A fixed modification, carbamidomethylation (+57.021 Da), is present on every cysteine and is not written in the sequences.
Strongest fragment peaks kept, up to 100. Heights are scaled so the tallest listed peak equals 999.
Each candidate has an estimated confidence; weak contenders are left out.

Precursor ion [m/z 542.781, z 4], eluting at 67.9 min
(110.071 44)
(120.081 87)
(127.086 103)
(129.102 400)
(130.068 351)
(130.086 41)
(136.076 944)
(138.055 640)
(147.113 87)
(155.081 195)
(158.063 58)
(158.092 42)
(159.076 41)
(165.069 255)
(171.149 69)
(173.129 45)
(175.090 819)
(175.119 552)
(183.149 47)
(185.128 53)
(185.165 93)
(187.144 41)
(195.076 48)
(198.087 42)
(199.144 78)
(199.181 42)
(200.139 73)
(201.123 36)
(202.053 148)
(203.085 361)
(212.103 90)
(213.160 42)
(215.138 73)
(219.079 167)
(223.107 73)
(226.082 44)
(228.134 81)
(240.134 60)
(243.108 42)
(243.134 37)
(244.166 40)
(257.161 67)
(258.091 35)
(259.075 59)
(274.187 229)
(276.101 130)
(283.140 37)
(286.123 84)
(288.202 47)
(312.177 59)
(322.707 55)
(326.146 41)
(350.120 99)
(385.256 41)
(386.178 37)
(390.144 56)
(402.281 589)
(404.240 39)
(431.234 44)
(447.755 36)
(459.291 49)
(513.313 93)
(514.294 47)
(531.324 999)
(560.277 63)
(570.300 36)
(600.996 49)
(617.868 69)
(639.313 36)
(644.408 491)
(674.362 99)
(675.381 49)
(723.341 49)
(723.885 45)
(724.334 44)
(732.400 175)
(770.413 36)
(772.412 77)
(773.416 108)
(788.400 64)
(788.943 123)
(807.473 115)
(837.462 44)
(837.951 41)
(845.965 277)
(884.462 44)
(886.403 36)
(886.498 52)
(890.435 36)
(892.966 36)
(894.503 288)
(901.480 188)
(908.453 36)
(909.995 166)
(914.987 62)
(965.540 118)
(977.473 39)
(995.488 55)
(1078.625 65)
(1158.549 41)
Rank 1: MAM[+15.9949]QNLNDRLASYLEKVR
How sure: low, 55%
Lower-ranked matches: M[+15.9949]AMQNLNDRLASYLEKVR - low, 40%
These differ only in where the modification sits.
From protein: Keratin, type I cytoskeletal 20 (KRT20, P35900)
Fragment ions, assuming the first: 136.08 Imm-Y; 158.09 y1-NH3; 159.08 AS internal; 175.09 a2; 175.12 y1; 185.13 LA internal; 200.14 NL-CO internal; 203.09 b2; 215.14 LE-CO internal; 219.08 AM[+15.9949] internal; 228.13 NL internal; 243.11 QN internal; 243.13 LE internal; 257.16 y2-NH3; 274.19 y2; 276.10 M[+15.9949]Q internal; 286.12 b3-CH4SO; 322.71 y5^2; 350.12 b3; 385.26 y3-NH3; 386.18 NDR internal; 390.14 M[+15.9949]QN internal; 402.28 y3; 404.24 y6^2; 447.76 y7^2; 513.31 y4-H2O; 514.29 y4-NH3; 531.32 y4; 617.87 y10^2; 644.41 y5; 675.38 y11^2; 723.89 y12-NH3^2; 732.40 y12^2; 788.94 y13^2; 807.47 y6; 845.97 y14^2; 894.50 y7; 901.48 y15-NH3^2; 910.00 y15^2; 965.54 y8; 1078.63 y9

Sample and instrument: Sample origin: Homo sapiens. Protease for the digest: trypsin. Fragmentation used: HCD.